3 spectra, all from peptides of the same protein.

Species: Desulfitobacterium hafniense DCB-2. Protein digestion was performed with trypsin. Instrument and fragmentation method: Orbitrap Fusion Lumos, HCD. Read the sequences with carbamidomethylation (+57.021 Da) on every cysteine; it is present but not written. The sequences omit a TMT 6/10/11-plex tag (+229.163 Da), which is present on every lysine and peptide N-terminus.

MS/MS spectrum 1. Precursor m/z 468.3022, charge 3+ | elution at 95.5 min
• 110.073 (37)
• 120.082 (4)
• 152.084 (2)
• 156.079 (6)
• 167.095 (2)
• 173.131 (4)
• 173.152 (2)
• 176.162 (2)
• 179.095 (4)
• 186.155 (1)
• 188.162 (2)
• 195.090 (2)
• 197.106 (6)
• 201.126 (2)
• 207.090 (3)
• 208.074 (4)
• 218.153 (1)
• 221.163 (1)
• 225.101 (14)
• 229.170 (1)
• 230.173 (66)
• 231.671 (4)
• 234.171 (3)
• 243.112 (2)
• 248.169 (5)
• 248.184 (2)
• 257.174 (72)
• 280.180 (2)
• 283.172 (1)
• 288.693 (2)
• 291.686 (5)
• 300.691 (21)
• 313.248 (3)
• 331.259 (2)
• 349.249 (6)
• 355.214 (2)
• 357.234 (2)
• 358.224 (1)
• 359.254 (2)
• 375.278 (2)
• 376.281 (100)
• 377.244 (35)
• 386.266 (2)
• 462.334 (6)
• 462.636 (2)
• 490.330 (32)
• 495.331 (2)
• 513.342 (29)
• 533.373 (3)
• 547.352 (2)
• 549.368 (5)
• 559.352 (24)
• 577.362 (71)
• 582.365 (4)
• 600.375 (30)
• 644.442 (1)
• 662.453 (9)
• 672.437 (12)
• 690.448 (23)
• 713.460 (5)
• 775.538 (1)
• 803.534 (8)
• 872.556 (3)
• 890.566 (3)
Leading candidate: FISLLSHK
Est. probability: 99%
What each peak is:
  110.07 imm H
  120.08 imm F
  173.13 internal-IS-CO
  197.11 internal-SH-CO
  201.13 internal-IS
  207.09 internal-SH-H2O
  225.10 internal-SH
  230.17 intact tag
  257.17 y2++
  291.69 y3-H2O++
  300.69 y3++
  349.25 a1
  357.23 y4++
  359.25 y1-NH3
  376.28 y1
  377.24 b1
  462.33 a2
  490.33 b2
  495.33 y2-H2O
  513.34 y2
  549.37 a3
  559.35 b3-H2O
  577.36 b3
  582.37 y3-H2O
  600.38 y3
  662.45 a4
  672.44 b4-H2O
  690.45 b4
  713.46 y4
  775.54 a5
  803.53 b5
  872.56 b6-H2O
  890.57 b6

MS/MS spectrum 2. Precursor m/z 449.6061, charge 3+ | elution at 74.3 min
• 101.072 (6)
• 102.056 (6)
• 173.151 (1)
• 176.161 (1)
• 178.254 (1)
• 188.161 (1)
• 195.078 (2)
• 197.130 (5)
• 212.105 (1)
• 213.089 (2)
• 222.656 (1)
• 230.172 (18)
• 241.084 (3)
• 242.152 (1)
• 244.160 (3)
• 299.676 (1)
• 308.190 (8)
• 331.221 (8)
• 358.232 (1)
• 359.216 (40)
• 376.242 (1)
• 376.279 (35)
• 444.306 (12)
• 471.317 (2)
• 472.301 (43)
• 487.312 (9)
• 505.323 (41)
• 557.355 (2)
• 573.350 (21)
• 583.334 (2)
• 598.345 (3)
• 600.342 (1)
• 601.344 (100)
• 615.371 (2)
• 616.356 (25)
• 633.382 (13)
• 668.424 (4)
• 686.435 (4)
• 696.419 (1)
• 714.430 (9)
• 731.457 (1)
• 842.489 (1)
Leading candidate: EIEIQEK
Est. probability: 99%
What each peak is:
  101.07 imm Q
  102.06 imm E
  230.17 intact tag
  242.15 internal-IQ
  244.16 y2-H2O++
  308.19 y3-H2O++
  331.22 a1
  359.22 b1
  376.28 y1
  444.31 a2
  472.30 b2
  487.31 y2-H2O
  505.32 y2
  573.35 a3
  583.33 b3-H2O
  601.34 b3
  615.37 y3-H2O
  616.36 y3-NH3
  633.38 y3
  686.44 a4
  696.42 b4-H2O
  714.43 b4
  842.49 b5

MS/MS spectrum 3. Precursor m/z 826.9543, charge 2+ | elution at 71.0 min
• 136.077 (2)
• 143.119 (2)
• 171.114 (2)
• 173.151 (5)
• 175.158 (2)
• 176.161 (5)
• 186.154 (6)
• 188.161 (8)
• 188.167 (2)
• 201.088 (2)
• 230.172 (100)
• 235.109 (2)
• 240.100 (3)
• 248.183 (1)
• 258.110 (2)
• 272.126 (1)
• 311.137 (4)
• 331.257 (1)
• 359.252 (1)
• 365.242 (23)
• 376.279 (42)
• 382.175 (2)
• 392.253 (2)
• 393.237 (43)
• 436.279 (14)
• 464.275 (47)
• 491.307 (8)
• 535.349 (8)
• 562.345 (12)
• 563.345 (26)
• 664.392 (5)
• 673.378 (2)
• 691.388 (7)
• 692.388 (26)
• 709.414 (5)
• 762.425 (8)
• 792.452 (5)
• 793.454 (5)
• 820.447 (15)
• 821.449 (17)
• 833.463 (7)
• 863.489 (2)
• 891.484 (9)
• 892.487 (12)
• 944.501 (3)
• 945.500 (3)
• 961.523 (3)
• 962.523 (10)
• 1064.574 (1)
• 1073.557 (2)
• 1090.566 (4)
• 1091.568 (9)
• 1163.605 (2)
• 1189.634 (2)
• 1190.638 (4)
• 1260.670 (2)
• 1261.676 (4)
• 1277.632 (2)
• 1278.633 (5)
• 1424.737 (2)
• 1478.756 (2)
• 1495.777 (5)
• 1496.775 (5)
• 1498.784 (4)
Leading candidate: YAVEQAAEADK
Est. probability: 99%
What each peak is:
  136.08 imm Y
  143.12 internal-AV-CO
  171.11 internal-AV
  201.09 internal-AE
  230.17 intact tag
  240.10 internal-EQ-H2O
  258.11 internal-EQ
  272.13 internal-AAE
  359.25 y1-NH3
  365.24 a1
  376.28 y1
  393.24 b1
  436.28 a2
  464.28 b2
  491.31 y2
  535.35 a3
  562.35 y3
  563.35 b3
  664.39 a4
  673.38 y4-H2O
  691.39 y4
  692.39 b4
  762.43 y5
  792.45 a5
  820.45 b5
  833.46 y6
  863.49 a6
  891.48 b6
  945.50 b7-NH3
  961.52 y7
  962.52 b7
  1073.56 b8-H2O
  1090.57 y8
  1091.57 b8
  1189.63 y9
  1260.67 y10
  1277.63 b10

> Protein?
Band 7 protein (Dhaf_3314, B8G2I2).

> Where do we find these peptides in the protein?
FISLLSHK (75-82), EIEIQEK (298-304), YAVEQAAEADK (326-336).

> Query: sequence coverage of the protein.
26 of 495 amino acid residues (5%).